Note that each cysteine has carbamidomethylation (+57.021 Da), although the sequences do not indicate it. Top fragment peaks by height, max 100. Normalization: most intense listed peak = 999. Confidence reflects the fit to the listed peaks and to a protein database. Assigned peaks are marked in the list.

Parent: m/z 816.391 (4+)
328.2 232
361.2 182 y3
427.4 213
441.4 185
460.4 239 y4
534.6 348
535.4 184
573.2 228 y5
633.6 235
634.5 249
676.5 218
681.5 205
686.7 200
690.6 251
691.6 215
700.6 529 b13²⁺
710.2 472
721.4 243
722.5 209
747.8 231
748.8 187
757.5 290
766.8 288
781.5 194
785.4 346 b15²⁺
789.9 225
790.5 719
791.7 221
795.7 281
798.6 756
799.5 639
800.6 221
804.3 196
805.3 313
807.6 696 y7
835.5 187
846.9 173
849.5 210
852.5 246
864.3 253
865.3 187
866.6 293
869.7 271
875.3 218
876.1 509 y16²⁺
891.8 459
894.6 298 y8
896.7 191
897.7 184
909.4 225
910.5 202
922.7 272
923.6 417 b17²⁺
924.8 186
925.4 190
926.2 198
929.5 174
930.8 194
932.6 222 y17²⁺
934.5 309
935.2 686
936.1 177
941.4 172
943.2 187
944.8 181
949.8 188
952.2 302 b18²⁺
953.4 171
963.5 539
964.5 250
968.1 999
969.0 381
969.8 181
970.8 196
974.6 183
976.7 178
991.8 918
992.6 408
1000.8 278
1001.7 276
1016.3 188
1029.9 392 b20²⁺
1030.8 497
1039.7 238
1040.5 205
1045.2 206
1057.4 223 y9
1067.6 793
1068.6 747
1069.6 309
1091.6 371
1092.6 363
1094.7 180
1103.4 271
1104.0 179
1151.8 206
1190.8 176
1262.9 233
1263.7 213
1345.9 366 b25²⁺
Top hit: LGEAHSQTEMSDLIGQ[Deamidated]FGVGFYSSFLVADR
Confidence in the match: 35%
Alternative assignments: LGEAHSQTEMSDLIGQFGVGFYSSFLVADR via the M+1 peak, probability 35%; LGEAHSQ[Deamidated]TEMSDLIGQFGVGFYSSFLVADR, probability 10%

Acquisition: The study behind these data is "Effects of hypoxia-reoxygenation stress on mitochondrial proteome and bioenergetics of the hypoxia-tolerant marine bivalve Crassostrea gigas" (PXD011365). Sample species: Magallana gigas. Proteins were subjected to digestion with trypsin. Low-resolution MS/MS; allow 0.5 m/z on fragment masses.